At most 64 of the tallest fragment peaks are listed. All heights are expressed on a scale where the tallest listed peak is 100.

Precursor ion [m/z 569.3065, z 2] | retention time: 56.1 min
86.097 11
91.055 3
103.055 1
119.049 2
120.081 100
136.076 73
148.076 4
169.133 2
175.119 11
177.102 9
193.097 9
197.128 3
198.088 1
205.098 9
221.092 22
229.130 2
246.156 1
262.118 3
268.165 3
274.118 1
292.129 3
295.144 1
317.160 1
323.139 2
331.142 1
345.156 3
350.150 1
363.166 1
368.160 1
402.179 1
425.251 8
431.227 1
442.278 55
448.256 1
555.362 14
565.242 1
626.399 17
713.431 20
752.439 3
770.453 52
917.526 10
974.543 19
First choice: YGFGSAIPVAR
Probability: 99%
PTMs: none
Molecular formula: C53H80N14O14
Monoisotopic mass: 1136.5978 Da
Error: +0.5 ppm
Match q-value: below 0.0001
Order not shown by the fragments: P8-V9
Matched peaks: immonium L/I at 86.097 | immonium F at 120.081 | immonium Y at 136.076 | int(PV-CO) at 169.133 | y1 at 175.119 | int(GF-CO) at 177.102 | a2 at 193.097 | int(PV) at 197.128 | int(GF) at 205.098 | b2 at 221.092 | y2-NH3 at 229.130 | y2 at 246.156 | int(GFG) at 262.118 | int(PVA) at 268.165 | int(FGS-H2O) at 274.118 | int(FGS) at 292.129 | b3-H2O at 350.150 | int(FGSA) at 363.166 | b3 at 368.160 | y4-NH3 at 425.251 | y4 at 442.278 | y5 at 555.362 | b6-H2O at 565.242 | y6 at 626.399 | y7 at 713.431 | y8-H2O at 752.439 | y8 at 770.453 | y9 at 917.526 | y10 at 974.543

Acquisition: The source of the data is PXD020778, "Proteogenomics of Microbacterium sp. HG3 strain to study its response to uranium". The sample material stems from Microbacterium sp. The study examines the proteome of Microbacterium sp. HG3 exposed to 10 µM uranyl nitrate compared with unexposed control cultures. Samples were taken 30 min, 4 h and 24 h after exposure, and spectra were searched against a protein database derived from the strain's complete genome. Sample conditions: strain: HG3. Digestion protease: trypsin. Instrument | Q Exactive HF.